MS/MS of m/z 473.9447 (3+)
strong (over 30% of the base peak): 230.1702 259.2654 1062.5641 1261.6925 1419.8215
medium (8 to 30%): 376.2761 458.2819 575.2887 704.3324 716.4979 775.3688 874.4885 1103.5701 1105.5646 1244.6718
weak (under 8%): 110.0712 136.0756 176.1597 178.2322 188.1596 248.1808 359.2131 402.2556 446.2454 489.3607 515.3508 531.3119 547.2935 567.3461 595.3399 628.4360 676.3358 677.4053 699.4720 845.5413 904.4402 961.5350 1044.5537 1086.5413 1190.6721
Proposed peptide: (+229.16)-ESEEALRK(+229.16)
Certainty: 0.99
Mass error: -0.9 ppm; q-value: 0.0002; Protein match: Uncharacterized protein YqfD (yqfD, P54469); Position in protein: 324-331
Identified fragments:
y1: 376.2761
y4: 716.4979
y5: 845.5413
y7²⁺: 531.3119
b1: 359.2131
b2: 446.2454
b3: 575.2887
b4: 704.3324
b5: 775.3688
b7: 1044.5537
y2-NH3: 515.3508
y3-NH3: 628.4360
y4-NH3: 699.4720
a3: 547.2935
a4: 676.3358
precursor: 1419.8215
cleaved tag: 230.1702

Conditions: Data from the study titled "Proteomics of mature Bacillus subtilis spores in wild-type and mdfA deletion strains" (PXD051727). The material is from Bacillus subtilis PY79. Experimental condition: strain: PY79; material: mature spores; extract: high pH reversed-phase peptide fraction; fraction: 2. The protein sample was treated with trypsin for digestion. Recorded on Orbitrap Fusion.